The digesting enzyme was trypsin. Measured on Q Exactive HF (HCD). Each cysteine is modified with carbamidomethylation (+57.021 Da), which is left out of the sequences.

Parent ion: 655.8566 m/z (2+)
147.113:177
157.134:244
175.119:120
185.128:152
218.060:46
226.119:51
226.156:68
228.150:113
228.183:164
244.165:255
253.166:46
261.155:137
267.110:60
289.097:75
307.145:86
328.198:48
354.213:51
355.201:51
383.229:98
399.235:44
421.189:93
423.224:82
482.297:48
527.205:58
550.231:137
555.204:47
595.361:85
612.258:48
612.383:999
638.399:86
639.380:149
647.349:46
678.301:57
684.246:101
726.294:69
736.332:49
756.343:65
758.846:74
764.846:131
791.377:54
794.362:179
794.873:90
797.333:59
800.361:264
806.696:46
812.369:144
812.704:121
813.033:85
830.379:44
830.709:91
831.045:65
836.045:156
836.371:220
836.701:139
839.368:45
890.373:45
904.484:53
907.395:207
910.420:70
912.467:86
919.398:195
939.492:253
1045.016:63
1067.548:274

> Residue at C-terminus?
That is lysine (K).

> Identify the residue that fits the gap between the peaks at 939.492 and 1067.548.
The distance between the peaks is 128.056, which fits the residue mass of glutamine (Q), 128.059.

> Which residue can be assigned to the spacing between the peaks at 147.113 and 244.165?
Here the gap is 97.052, a match for proline (P) with its residue mass of 97.053.

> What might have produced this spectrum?
1. LREPVTQDQPK [secure]

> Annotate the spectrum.
147.113  y1 +K
244.165  y2 +P
399.235  b3 +LRE
595.361  b5 +PV
939.492  b8 +TQD
1067.548  b9 +Q
226.156  y2-18
354.213  y3-18
355.201  y3-17
253.166  b2-17
647.349  prec-17(2+)